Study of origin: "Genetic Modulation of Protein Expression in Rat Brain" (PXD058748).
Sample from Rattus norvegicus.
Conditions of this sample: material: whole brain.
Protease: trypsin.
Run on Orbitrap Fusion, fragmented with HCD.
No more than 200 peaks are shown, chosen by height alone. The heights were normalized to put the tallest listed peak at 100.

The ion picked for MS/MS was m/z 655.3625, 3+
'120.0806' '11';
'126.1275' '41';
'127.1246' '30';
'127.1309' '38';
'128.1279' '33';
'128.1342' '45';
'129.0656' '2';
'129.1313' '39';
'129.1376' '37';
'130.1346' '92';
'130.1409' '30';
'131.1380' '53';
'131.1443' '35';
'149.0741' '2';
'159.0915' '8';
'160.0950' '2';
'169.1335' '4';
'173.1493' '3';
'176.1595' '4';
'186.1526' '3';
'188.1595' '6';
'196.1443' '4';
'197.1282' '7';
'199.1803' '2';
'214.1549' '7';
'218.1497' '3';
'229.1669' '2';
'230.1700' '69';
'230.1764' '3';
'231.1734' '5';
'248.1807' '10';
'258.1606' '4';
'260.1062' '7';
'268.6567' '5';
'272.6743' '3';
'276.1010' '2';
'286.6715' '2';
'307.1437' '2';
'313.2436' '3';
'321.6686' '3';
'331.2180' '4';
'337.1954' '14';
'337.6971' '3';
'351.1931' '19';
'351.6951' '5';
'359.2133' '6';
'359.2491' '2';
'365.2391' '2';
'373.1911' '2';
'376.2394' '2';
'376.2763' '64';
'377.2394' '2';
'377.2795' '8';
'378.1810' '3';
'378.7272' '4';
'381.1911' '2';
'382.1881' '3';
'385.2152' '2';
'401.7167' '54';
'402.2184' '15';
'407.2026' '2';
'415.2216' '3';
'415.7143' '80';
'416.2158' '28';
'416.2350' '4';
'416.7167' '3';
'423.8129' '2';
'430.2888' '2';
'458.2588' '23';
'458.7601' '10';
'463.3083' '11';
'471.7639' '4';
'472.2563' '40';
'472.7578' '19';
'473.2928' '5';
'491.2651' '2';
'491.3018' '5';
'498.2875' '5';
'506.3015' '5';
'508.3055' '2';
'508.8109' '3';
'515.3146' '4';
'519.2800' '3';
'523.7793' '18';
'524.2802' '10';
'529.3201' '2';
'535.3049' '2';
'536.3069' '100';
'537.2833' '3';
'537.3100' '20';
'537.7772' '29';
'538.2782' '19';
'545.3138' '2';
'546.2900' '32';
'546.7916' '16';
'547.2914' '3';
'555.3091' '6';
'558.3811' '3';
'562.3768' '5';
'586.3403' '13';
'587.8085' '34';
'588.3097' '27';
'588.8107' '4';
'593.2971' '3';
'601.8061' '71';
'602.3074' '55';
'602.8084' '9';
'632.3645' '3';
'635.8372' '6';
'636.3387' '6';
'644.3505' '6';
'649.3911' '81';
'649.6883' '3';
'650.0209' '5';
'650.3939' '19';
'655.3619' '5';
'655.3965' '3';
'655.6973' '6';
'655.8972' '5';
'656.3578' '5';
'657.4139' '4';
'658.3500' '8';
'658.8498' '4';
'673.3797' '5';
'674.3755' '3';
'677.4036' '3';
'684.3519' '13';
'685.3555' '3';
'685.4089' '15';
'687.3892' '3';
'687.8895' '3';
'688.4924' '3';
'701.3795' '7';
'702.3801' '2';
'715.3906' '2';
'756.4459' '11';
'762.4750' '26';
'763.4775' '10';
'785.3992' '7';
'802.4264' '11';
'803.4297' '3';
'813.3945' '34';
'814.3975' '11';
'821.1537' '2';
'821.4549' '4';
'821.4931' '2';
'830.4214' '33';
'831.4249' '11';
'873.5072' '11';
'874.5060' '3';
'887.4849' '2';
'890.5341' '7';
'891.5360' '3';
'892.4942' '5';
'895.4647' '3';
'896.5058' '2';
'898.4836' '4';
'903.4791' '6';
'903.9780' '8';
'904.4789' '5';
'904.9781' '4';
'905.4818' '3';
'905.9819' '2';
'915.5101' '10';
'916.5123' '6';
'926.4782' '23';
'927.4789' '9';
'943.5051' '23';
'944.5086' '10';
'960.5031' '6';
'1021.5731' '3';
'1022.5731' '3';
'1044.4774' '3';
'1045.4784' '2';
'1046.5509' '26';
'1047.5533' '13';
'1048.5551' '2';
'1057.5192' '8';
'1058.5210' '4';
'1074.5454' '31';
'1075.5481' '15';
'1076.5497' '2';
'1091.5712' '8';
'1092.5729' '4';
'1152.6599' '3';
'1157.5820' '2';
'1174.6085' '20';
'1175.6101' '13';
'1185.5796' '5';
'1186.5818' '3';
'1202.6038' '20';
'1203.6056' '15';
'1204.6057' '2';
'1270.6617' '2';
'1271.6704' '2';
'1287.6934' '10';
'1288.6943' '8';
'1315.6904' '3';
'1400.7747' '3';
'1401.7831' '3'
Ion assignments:
mz,ion
376.28,y1
536.31,y2
268.66,y2^2+
649.39,y3
762.48,y4
890.53,y5
1021.57,y6
359.21,b1
515.31,b2
258.16,b2^2+
286.67,b3^2+
701.38,b4
351.19,b4^2+
830.42,b5
415.71,b5^2+
943.51,b6
472.26,b6^2+
1074.55,b7
537.78,b7^2+
1202.60,b8
601.81,b8^2+
1315.69,b9
658.35,b9^2+
359.25,y1-17
519.28,y2-17
873.51,y5-17
498.29,b2-17
555.31,b3-17
684.35,b4-17
813.39,b5-17
407.20,b5-17^2+
926.48,b6-17
1057.52,b7-17
1185.58,b8-17
593.30,b8-17^2+
331.22,a1
673.38,a4
802.43,a5
915.51,a6
1046.55,a7
1174.61,a8
1287.69,a9
649.69,precursor-17^3+
655.36,precursor^3+
260.11,int(MQ)
373.19,int(LMQ)
230.17,whole tag
126.13,tag reporter
127.12,tag reporter
127.13,tag reporter
128.13,tag reporter
128.13,tag reporter
129.13,tag reporter
129.14,tag reporter
130.13,tag reporter
130.14,tag reporter
131.14,tag reporter
131.14,tag reporter
231.17,whole tag isotope
351.70,b4^2+ isotope
377.28,y1 isotope
416.22,b5^2+ isotope
416.72,b5^2+ 2nd isotope
472.76,b6^2+ isotope
537.31,y2 isotope
538.28,b7^2+ isotope
602.31,b8^2+ isotope
602.81,b8^2+ 2nd isotope
650.02,precursor-17^3+ isotope
650.39,y3 isotope
655.70,precursor^3+ isotope
658.85,b9^2+ isotope
685.36,b4-17 isotope
702.38,b4 isotope
763.48,y4 isotope
803.43,a5 isotope
814.40,b5-17 isotope
831.42,b5 isotope
874.51,y5-17 isotope
891.54,y5 isotope
916.51,a6 isotope
927.48,b6-17 isotope
944.51,b6 isotope
1022.57,y6 isotope
1047.55,a7 isotope
1048.56,a7 2nd isotope
1058.52,b7-17 isotope
1075.55,b7 isotope
1076.55,b7 2nd isotope
1175.61,a8 isotope
1186.58,b8-17 isotope
1203.61,b8 isotope
1204.61,b8 2nd isotope
1288.69,a9 isotope
Possible peptides:
1) (+229.16)-ERGEELMQILC(+57.02)K(+229.16) (prob. 99%)
Molecular formula: C78[13C]8H148N20[15N]2O25S2; Error: +1.0 ppm; Intensity explained: 74%; Bond coverage: 11 of 11; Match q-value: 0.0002; Protein: CD34 antigen (Predicted) (Cd34, A0A0G2K983); Protein's organism: Rattus norvegicus; Residues whose order the peaks leave open: none